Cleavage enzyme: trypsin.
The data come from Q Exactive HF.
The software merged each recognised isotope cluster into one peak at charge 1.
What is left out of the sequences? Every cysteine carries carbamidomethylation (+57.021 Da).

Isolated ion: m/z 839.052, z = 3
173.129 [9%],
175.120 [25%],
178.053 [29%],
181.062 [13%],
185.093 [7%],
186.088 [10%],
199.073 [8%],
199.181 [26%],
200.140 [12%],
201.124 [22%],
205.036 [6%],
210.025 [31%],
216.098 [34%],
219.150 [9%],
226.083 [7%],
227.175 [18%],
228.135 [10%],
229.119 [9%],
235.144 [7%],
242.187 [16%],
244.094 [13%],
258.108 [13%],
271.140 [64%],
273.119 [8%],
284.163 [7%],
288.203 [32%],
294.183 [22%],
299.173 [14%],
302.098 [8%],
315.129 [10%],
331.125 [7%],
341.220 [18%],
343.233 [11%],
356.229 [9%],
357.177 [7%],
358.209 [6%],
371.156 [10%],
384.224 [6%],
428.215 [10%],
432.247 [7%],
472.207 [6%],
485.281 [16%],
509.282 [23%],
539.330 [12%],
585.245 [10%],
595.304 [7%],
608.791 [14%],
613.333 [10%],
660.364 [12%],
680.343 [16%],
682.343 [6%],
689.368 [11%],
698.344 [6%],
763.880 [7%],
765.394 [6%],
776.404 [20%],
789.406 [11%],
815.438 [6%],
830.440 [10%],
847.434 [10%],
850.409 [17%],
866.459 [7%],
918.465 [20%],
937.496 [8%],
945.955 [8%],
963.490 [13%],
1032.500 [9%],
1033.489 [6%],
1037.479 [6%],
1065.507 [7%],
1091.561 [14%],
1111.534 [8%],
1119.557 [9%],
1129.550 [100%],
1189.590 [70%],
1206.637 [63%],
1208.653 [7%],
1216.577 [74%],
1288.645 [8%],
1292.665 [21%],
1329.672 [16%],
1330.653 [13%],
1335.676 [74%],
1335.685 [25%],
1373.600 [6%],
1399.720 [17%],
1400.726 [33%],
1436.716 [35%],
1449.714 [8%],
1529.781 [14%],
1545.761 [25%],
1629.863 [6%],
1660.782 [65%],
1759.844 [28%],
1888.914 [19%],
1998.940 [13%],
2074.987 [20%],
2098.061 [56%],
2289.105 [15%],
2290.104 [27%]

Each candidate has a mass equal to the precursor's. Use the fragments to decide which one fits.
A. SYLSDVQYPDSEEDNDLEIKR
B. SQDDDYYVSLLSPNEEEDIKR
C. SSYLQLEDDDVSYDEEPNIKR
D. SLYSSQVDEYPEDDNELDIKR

Answer: B, SQDDDYYVSLLSPNEEEDIKR. Series b and y, matched ions: 1 for A, 13 for B, 1 for C and 2 for D.

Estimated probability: 99%
Peak assignments: {"175.120": "y(1) +R", "660.364": "y(5)", "789.406": "y(6) +E", "918.465": "y(7) +E", "1032.500": "y(8) +N", "1129.550": "y(9) +P", "1216.577": "y(10) +S", "608.791": "y(10)++", "1329.672": "y(11) +L", "1529.781": "y(13) +SL", "765.394": "y(13)++", "216.098": "b(2) +SQ", "331.125": "b(3) +D", "200.140": "y(3)-NH3++", "1111.534": "y(9)-H2O", "199.073": "b(2)-NH3"}